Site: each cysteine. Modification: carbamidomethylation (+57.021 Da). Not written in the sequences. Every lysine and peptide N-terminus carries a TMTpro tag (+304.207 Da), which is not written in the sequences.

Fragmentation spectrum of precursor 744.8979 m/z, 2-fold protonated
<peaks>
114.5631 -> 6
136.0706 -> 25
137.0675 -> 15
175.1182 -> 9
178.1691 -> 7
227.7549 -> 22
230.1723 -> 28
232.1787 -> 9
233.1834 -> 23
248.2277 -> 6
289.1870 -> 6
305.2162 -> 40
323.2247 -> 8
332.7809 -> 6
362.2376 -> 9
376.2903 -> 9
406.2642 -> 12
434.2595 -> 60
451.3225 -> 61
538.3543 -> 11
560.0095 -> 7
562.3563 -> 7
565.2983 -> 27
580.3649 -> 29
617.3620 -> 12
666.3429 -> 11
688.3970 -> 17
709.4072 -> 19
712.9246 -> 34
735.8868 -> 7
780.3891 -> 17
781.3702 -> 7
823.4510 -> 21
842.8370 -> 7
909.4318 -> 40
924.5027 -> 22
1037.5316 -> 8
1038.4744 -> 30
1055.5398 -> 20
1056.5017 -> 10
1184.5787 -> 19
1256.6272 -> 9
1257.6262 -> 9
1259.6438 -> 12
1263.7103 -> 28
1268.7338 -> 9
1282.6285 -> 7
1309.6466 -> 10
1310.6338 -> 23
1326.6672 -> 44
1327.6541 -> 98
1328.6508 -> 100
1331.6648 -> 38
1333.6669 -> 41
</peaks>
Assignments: 451.3225: y1+ +K, 580.3649: y2+ +E, 709.4072: y3+ +E, 823.4510: y4+ +N, 924.5027: y5+ +T, 1055.5398: y6+ +M, 434.2595: b1+ +E, 565.2983: b2+ +M, 666.3429: b3+ +T, 780.3891: b4+ +N, 909.4318: b5+ +E, 1038.4744: b6+ +E, 562.3563: y2-H2O+, 1037.5316: y6-H2O+, 406.2642: a1+, 735.8868: p-H2O++, 305.2162: tag ion
Hits:
- EMTNEEK [almost certain, 99%]
Elemental formula: C50[13C]14H107N11[15N]4O22S | Error: +1.7 ppm | Matched intensity: 37% | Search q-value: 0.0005 | From protein: DNA topoisomerase 1 (TOP1, P11387) | Location: 285-291

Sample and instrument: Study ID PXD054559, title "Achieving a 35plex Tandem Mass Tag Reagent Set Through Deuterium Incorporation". Taxonomy: Homo sapiens. Recorded for this sample: material: cells. For digestion, trypsin was used. The data were collected using HCD fragmentation.